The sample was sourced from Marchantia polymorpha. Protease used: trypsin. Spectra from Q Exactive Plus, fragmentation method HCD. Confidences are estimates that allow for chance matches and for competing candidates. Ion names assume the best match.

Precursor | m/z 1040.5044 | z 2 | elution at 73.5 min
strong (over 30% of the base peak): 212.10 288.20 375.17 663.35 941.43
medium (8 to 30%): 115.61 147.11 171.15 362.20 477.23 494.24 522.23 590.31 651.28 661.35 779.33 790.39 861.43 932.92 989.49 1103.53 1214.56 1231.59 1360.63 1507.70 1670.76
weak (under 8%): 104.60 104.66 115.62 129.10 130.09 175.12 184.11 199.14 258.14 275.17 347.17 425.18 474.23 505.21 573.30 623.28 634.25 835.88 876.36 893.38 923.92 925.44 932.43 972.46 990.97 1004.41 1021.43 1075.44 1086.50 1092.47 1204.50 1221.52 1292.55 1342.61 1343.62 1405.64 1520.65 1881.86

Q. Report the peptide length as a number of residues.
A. 18 residues long.

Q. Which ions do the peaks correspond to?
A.
ion	m/z
y1-H2O	129.10
y1-NH3	130.09
y1	147.11
a2	171.15
int PN-CO	184.11
b2	199.14
int PN	212.10
y2-NH3	258.14
y2	275.17
y3	362.20
int PNY	375.17
int NYF	425.18
int VPNY	474.23
y4	477.23
int PNYF	522.23
b5	573.30
y5	590.31
int PNYFE	651.28
y6	661.35
int PNYFEQ	779.33
y7	790.39
y14^2+	835.88
y8	861.43
y16-H2O^2+	932.43
y16-NH3^2+	932.92
y16^2+	941.43
y9-NH3	972.46
y9	989.49
y17^2+	990.97
y10-NH3	1086.50
y10	1103.53
y11-NH3	1214.56
y11	1231.59
y12-NH3	1343.62
y12	1360.63
y13	1507.70
y14	1670.76
y16	1881.86

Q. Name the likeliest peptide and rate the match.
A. {"VVPNYFEQNQAEALDSQK": 0.99}